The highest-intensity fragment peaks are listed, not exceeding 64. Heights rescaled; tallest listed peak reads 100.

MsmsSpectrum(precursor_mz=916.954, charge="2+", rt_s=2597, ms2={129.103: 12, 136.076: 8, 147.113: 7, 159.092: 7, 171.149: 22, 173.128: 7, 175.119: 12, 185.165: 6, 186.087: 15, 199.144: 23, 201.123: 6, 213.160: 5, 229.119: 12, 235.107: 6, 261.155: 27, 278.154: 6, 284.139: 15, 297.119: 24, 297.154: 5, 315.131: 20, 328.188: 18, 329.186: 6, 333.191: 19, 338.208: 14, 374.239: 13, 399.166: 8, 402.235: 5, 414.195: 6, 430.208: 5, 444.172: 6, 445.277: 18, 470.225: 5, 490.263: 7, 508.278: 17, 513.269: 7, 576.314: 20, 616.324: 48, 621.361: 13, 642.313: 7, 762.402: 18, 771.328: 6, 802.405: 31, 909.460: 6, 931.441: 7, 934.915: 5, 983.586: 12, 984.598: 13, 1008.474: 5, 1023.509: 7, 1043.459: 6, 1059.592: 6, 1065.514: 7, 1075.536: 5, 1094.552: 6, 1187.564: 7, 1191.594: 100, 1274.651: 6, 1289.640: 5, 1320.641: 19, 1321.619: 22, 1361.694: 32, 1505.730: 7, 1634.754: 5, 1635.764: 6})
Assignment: VVEGQEPANFWMALGGK (confidence 0.99)
Modified residues: none; Chemical formula: C83H125N21O24S; Intensity explained: 54%; Bond coverage: 13 of 16; Observed mass: 1831.893 Da
Fragment annotation: 129.103: y1-H2O; 147.113: y1; 159.092: immonium W; 171.149: a2; 186.087: int. GQ; 199.144: b2; 201.123: int. VE-CO; 229.119: int. VE; 261.155: y3; 297.119: int. EGQ-H2O; 315.131: int. EGQ; 328.188: b3; 374.239: y4; 414.195: int. VEGQ; 430.208: int. PANF; 444.172: int. EGQE; 445.277: y5; 513.269: b5; 576.314: y6; 642.313: b6; 762.402: y7; 909.460: y8; 1023.509: y9; 1094.552: y10; 1191.594: y11; 1320.641: y12; 1505.730: y14; 1634.754: y15; 1635.764: y15 isotope

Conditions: Source species: Homo sapiens. Conditions of this sample: run type: fraction series; strain: Hep3B; material: cells; health: hepatocellular carcinoma; method: Q Exactive, data-dependent LC-MS/MS; fraction: fraction 14. Fragmentation = HCD.